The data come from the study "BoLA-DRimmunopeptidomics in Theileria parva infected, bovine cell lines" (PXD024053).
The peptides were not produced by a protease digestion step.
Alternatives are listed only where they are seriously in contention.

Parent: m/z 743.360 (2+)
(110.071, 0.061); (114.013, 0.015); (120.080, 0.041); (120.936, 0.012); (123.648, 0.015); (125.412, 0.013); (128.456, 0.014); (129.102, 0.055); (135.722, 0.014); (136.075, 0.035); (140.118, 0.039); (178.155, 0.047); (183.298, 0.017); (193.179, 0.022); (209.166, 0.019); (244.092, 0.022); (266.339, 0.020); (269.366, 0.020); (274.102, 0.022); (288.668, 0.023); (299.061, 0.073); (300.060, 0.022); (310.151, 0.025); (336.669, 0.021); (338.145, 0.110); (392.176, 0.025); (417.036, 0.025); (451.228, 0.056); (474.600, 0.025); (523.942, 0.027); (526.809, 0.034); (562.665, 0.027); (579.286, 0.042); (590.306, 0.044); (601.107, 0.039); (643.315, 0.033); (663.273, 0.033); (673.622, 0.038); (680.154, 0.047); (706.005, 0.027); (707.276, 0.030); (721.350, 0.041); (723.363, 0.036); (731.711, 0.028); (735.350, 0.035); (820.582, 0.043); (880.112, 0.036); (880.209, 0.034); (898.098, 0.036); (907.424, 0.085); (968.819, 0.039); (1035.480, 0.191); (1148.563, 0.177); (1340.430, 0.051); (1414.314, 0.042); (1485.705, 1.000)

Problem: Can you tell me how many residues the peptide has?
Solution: Number of residues: 12.

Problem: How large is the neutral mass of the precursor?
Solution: It comes to 1484.705 Da, via (m/z − 1.00728) × 2.

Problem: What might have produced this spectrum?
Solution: [Acetyl]-SAHLQWMVVRNC, probability 99%

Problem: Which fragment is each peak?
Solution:
- 110.071: imm. H
- 310.151: a3
- 338.145: b3
- 451.228: b4
- 579.286: b5
- 590.306: y5
- 643.315: y10^2
- 721.350: y6
- 907.424: y7
- 1035.480: y8
- 1148.563: y9
- 1485.705: prec